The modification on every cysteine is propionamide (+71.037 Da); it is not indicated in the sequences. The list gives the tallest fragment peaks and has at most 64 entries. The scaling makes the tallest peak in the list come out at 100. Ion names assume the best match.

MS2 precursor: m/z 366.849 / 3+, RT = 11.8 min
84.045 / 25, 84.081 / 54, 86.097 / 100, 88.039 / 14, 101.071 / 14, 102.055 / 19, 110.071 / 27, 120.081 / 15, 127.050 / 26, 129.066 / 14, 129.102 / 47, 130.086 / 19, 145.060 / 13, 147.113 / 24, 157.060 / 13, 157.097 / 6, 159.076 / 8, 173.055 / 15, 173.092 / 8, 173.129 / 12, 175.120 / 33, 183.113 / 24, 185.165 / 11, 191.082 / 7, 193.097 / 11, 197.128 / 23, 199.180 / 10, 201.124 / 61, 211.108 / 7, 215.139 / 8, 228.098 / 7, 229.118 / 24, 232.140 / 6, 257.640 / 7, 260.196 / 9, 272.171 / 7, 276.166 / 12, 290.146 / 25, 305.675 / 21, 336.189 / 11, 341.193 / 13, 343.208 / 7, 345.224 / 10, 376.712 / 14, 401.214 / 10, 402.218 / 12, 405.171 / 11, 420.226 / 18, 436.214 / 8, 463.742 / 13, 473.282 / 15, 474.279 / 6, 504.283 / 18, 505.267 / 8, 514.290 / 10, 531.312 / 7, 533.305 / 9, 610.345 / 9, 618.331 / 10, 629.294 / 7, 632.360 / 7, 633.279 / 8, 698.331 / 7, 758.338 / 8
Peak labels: {"y1+ +R": 175.120, "y2+ +G": 232.140, "y3+ +L": 345.224, "y4+ +Q": 473.282, "y5+ +H": 610.345, "y5++": 305.675, "y6++ +A": 341.193, "y7++ +A": 376.712, "y8++ +S": 420.226, "y9++ +S": 463.742, "b2+ +GD": 173.055, "a2+": 145.060, "immonium Q-NH3": 84.045, "immonium L/I": 86.097, "immonium D": 88.039, "immonium Q": 101.071, "immonium H": 110.071}
Proposed peptide: GDSSAAHQLGR (prob. 99%)
Molecular formula: C43H71N17O17 | Monoisotopic mass: 1097.5214 Da | Matched intensity: 34% | Bond coverage: 9 of 10 | Measured neutral mass: 1097.525 Da | Order not fixed by the main ion series: G1-D2

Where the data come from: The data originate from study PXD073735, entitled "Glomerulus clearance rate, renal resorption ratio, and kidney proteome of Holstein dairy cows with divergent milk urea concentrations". The sample is from Bos taurus. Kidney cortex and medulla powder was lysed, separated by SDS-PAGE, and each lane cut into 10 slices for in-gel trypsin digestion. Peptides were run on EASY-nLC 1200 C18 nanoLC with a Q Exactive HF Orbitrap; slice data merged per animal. Enzymatic digestion was performed using trypsin. Spectra were acquired on Q Exactive HF.